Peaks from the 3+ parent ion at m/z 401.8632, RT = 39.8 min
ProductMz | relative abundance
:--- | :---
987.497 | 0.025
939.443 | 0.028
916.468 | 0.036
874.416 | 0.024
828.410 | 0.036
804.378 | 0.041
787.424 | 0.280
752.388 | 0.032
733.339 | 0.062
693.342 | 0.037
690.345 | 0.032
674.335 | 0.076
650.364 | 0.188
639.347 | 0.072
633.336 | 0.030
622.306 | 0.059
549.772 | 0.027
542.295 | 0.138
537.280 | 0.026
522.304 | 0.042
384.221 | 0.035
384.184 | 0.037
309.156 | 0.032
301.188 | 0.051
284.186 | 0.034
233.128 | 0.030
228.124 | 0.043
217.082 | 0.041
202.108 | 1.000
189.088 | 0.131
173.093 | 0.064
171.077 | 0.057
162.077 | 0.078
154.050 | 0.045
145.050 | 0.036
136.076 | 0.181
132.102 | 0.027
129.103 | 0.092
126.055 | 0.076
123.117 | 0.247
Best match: SEAEHQRAYL, 99%
Source protein: HLA class I histocompatibility antigen, alpha chain E (HLA-E, P13747)
Residues: 172-181
Taxon: Homo sapiens
Precursor neutral mass: 1202.568 Da
Stretches of unproven order: S1-E2, R7-Y9
Labelled peaks:
y1	132.102
y4	522.304
y5	650.364
y6	787.424
y7	916.468
y8	987.497
b2	217.082
y5-17	633.336
y9-18^2	549.772
a2	189.088
imm. Y	136.076

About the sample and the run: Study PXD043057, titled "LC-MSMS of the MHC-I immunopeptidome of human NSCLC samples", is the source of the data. Sample source (organism): Homo sapiens. The sample: material: lung tumor tissue; clinical group: non-small cell lung carcinoma; extract: MHC class I immunoprecipitation (W6/32), eluted peptides. The peptides were measured without protease digestion. Note that the instrument was orbitrap.